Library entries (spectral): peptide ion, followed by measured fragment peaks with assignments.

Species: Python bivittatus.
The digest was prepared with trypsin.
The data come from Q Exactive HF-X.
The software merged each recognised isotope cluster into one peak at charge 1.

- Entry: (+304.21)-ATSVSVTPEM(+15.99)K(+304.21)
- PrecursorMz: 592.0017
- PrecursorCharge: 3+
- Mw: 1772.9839
|m/z|интенсивность|отнесение|
|---|---|---|
|159.113|6.0|int. SV-CO|
|167.081|2.3||
|169.097|3.7|int. SV-H2O|
|171.113|2.4|int. TP-CO|
|181.097|2.1|int. TP-H2O|
|187.108|4.2|int. SV|
|195.077|3.9||
|199.108|23.2|int. TP|
|201.123|7.2|int. VT|
|209.380|2.4||
|227.103|20.8|int. PE|
|230.170|7.1||
|232.177|2.6||
|233.180|4.4||
|256.129|3.8||
|259.075|3.7||
|270.145|2.9|int. TSV-H2O|
|273.664|3.2||
|288.155|7.1|int. TSV|
|305.214|9.2|cleaved tag|
|310.140|2.4||
|348.256|3.5|a1|
|357.709|2.9||
|364.202|2.6|y3++|
|374.138|5.5|int. PEM(+15.99)|
|376.251|14.9|b1|
|388.288|7.4||
|451.320|40.1|y1|
|477.299|14.1|b2|
|534.357|38.4|y2-CH4SO|
|536.337|2.3|a3|
|546.321|14.3|b3-H2O|
|565.335|4.9||
|598.355|30.9|y2|
|635.405|9.5|a4|
|645.389|25.3|b4-H2O|
|647.440|2.5||
|663.400|55.3|b4|
|695.367|2.3||
|709.387|9.6|y3-H2O|
|722.437|3.7|a5|
|727.398|14.1|y3|
|732.421|95.6|b5-H2O|
|742.441|2.8||
|750.432|70.8|b5|
|760.452|75.5|y4-CH4SO|
|788.430|3.6||
|803.495|2.2||
|821.505|5.6|a6|
|824.450|100.0|y4|
|831.490|18.7|b6-H2O|
|849.500|16.1|b6|
|861.499|7.2|y5-CH4SO|
|906.513|3.8||
|925.499|12.8|y5|
|932.538|6.0|b7-H2O|
|950.547|21.6|b7|
|1022.616|7.8||
|1025.627|8.2||
|1028.636|4.8||
|1182.751|29.9||
|1613.969|10.1||
|1618.985|5.0||
|1690.980|39.2||
END
P(correct): 0.99

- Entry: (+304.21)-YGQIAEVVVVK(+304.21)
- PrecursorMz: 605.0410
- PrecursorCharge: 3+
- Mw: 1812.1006
|m/z|интенсивность|отнесение|
|---|---|---|
|110.072|14.0||
|120.081|5.4||
|136.076|1.6|imm Y|
|171.149|11.9|int. VV-CO|
|175.119|1.5||
|181.097|2.2||
|183.113|2.0||
|184.061|1.5||
|185.129|3.8|int. IA|
|199.107|1.5||
|199.144|7.8|int. VV|
|201.087|25.3|int. AE|
|201.123|2.0|int. EV-CO|
|229.119|2.6|int. EV|
|230.170|6.5||
|232.177|1.8||
|233.180|3.5||
|300.155|2.9|int. AEV|
|305.215|6.4|cleaved tag|
|314.171|5.3|int. IAE|
|323.225|13.7||
|369.727|2.0||
|383.170|2.1||
|388.288|3.0||
|411.165|6.9||
|433.273|2.5||
|450.316|2.0||
|451.320|64.3|y1|
|468.278|7.1|b1|
|521.289|1.8||
|525.299|4.6|b2|
|531.381|2.1||
|542.326|3.5||
|546.358|4.2||
|549.386|1.6||
|550.389|67.4|y2|
|566.347|7.6||
|592.327|2.9||
|625.363|6.0|a3|
|649.457|41.1|y3|
|652.355|2.3||
|653.358|100.0|b3|
|665.415|4.3||
|693.427|3.3||
|738.447|4.0|a4|
|748.526|17.5|y4|
|749.414|1.6|b4-NH3|
|766.442|83.5|b4|
|802.474|2.0||
|822.469|7.0||
|837.479|68.9|b5|
|847.594|2.2|y5|
|903.472|1.6||
|938.527|4.6|a6|
|965.517|1.5||
|966.522|89.1|b6|
|1002.557|1.5||
|1037.594|1.5|a7|
|1065.590|19.3|b7|
|1164.657|2.6|b8|
|1225.694|2.1||
|1338.773|2.5||
|1485.842|2.6||
|1614.889|5.7||
END
P(correct): 0.99